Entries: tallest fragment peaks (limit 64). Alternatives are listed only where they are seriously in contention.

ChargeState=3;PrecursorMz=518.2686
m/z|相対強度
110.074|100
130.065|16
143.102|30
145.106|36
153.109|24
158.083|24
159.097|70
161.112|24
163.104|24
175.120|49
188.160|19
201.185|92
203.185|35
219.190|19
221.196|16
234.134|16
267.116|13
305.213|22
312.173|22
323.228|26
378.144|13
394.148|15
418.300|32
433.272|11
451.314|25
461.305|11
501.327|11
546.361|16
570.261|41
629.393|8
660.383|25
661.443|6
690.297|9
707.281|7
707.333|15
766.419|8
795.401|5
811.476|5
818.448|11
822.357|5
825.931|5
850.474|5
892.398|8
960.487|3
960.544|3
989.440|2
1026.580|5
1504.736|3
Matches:
1. (+304.21)-IQNWHEEHR - 99%
Modified residues: an iTRAQ 8-plex tag on the N-terminus; Elemental formula: C61[13C]7H101N22[15N]O19; Monoisotopic mass: 1551.7849 Da; Precursor mass error: -0.6 ppm; Matched intensity: 31%; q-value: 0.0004; Protein: Radixin (RDX, P35241)
Ions assigned: 110.074 [immonium H]; 175.120 [y1]; 305.213 [intact tag]; 312.173 [y2]; 418.300 [b1]; 546.361 [b2]; 570.261 [y4]; 690.297 [y5-NH3]; 707.333 [y5]; 989.440 [y7-H2O]

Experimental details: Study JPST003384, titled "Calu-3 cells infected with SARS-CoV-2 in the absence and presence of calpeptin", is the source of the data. Sample species: Homo sapiens. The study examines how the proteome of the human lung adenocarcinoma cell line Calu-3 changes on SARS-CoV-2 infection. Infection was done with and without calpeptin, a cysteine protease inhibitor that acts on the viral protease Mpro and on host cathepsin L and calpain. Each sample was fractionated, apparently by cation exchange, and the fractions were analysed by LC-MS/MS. Recorded for this sample: strain: Calu-3; material: cells. Proteins were digested with trypsin. Acquisition instrument: TripleTOF 5600.